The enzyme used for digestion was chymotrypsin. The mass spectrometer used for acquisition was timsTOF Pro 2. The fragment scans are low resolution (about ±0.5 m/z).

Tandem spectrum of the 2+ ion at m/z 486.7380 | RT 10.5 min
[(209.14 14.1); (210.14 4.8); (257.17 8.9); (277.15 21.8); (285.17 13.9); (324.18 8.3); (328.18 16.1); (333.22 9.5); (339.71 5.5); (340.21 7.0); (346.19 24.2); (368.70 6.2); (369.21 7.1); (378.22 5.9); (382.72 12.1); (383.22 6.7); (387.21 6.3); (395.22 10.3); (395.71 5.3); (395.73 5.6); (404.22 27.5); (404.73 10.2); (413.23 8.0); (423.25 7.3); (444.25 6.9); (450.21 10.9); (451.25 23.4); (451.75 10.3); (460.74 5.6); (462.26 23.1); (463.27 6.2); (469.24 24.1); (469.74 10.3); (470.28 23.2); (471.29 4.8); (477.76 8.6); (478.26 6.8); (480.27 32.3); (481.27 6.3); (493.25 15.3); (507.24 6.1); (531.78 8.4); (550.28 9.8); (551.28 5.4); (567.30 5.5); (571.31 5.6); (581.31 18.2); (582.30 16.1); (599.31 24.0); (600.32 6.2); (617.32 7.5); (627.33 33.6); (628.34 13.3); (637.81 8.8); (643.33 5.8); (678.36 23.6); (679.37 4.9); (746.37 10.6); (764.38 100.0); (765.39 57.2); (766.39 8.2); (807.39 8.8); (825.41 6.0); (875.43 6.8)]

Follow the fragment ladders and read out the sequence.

Given a precursor m/z of 486.7380 and a charge of 2+, the neutral mass equals 971.461 Da.

From a start of water plus a proton (19.018), the y ions read from the C-terminal end:
y 423.25: +404.23 = a gap of unknown composition
y 480.27: +57.02 = G
y 627.33: +147.06 = F
y 764.38: +137.05 = H
The whole peptide (MH+) lies 208.09 above the last y ion, matching a gap that could be A + H

b series read N-terminus first; origin at a proton (1.007):
b2 209.14: +208.13 = a gap that could be A + H
b3 346.19: +137.05 = H
b4 493.25: +147.06 = F
b5 550.28: +57.03 = G
b6 678.36: +128.08 = K/Q
b7 807.39: +129.03 = E
Delta mass, final b ion to full peptide (MH+ minus water): 147.07 = F

These singly charged ions give only part of the sequence: [208.13 Da]HFG(K/Q)EF.

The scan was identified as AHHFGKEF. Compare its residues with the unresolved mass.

- AH: calculated 208.096, observed 208.13
The peptide's calculated mass is 971.461 Da.

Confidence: almost certain, 99%
Marked peaks: {"423.25": "y3", "480.27": "y4", "627.33": "y5", "764.38": "y6", "382.72": "y6 2+", "451.25": "y7 2+", "209.14": "b2", "346.19": "b3", "493.25": "b4", "550.28": "b5", "678.36": "b6", "807.39": "b7", "404.22": "b7 2+", "277.15": "y2-H2O", "462.26": "y4-H2O", "746.37": "y6-H2O", "328.18": "b3-H2O", "477.76": "parent-H2O 2+", "481.27": "y4 isotope", "628.34": "y5 isotope", "679.37": "b6 isotope", "765.39": "y6 isotope"}